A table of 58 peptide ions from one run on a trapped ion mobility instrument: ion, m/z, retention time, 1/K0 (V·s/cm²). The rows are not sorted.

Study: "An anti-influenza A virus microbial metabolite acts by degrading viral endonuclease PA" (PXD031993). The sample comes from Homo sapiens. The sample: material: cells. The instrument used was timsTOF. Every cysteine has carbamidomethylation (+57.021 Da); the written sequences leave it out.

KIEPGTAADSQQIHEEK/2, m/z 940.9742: 8.9 min, 1/K0 1.139
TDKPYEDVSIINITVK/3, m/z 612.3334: 55.6 min, 1/K0 0.880
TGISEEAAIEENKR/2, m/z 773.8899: 17.9 min, 1/K0 1.079
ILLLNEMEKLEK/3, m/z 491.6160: 61.1 min, 1/K0 0.832
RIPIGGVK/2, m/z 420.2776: 14.5 min, 1/K0 0.821
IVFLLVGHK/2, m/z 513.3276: 51.0 min, 1/K0 0.892
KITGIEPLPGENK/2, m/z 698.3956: 27.9 min, 1/K0 0.997
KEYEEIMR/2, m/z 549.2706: 14.3 min, 1/K0 0.884
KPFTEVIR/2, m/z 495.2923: 20.4 min, 1/K0 0.840
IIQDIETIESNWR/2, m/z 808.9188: 60.3 min, 1/K0 1.059
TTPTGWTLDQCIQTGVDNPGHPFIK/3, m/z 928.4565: 61.4 min, 1/K0 1.147
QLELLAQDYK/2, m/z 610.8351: 45.3 min, 1/K0 0.930
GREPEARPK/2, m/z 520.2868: 3.3 min, 1/K0 0.840
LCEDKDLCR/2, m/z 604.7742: 8.7 min, 1/K0 0.940
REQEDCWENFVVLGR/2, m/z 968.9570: 60.2 min, 1/K0 1.148
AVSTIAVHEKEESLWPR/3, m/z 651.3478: 36.7 min, 1/K0 0.929
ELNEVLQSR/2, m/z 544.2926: 25.5 min, 1/K0 0.872
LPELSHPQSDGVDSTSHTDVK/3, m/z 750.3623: 21.7 min, 1/K0 1.000
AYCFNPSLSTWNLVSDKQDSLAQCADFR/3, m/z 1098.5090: 72.7 min, 1/K0 1.097
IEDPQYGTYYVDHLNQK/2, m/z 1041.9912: 39.6 min, 1/K0 1.193
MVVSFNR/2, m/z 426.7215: 28.9 min, 1/K0 0.785
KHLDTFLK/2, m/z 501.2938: 14.5 min, 1/K0 0.865
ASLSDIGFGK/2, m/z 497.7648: 38.2 min, 1/K0 0.843
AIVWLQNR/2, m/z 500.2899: 43.9 min, 1/K0 0.859
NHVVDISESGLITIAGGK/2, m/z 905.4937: 54.3 min, 1/K0 1.237
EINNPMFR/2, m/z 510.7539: 32.5 min, 1/K0 0.851
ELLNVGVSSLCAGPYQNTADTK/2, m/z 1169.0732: 58.8 min, 1/K0 1.267
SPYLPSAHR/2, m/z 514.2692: 13.4 min, 1/K0 0.872
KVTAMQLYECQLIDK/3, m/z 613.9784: 47.1 min, 1/K0 0.847
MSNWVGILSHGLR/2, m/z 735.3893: 64.6 min, 1/K0 1.097
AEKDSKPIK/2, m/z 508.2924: 0.1 min, 1/K0 0.825
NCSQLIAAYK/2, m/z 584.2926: 28.3 min, 1/K0 0.892
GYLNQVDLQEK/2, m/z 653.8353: 35.1 min, 1/K0 0.977
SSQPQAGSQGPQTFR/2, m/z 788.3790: 14.1 min, 1/K0 1.018
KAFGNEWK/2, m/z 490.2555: 13.3 min, 1/K0 0.847
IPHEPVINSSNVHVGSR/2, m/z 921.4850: 23.6 min, 1/K0 1.134
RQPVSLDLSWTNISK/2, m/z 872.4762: 56.3 min, 1/K0 1.122
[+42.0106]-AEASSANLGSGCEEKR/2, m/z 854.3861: 14.3 min, 1/K0 1.145
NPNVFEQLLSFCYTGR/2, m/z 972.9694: 85.6 min, 1/K0 1.166
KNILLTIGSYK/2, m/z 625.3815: 44.7 min, 1/K0 0.950
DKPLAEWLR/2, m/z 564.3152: 45.4 min, 1/K0 0.872
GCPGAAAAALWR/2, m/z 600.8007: 42.4 min, 1/K0 0.912
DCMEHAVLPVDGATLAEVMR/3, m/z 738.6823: 71.4 min, 1/K0 1.009
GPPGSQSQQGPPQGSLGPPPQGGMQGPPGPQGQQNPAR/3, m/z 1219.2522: 35.0 min, 1/K0 1.122
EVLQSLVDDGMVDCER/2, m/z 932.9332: 57.5 min, 1/K0 1.149
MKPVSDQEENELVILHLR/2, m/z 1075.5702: 51.3 min, 1/K0 1.237
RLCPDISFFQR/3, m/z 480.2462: 50.8 min, 1/K0 0.800
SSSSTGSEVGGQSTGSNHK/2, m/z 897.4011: 6.6 min, 1/K0 1.139
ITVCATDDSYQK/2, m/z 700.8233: 19.3 min, 1/K0 0.975
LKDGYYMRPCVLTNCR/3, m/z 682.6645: 31.2 min, 1/K0 0.918
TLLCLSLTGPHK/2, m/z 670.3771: 48.6 min, 1/K0 0.998
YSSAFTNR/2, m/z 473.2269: 13.1 min, 1/K0 0.809
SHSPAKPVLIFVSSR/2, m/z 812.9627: 36.3 min, 1/K0 1.072
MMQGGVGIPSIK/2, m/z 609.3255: 44.5 min, 1/K0 0.927
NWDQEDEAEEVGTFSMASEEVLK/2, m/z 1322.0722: 72.6 min, 1/K0 1.349
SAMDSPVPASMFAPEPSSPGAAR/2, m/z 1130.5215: 57.9 min, 1/K0 1.234
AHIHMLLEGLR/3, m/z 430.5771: 37.6 min, 1/K0 0.812
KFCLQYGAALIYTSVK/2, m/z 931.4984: 64.6 min, 1/K0 1.177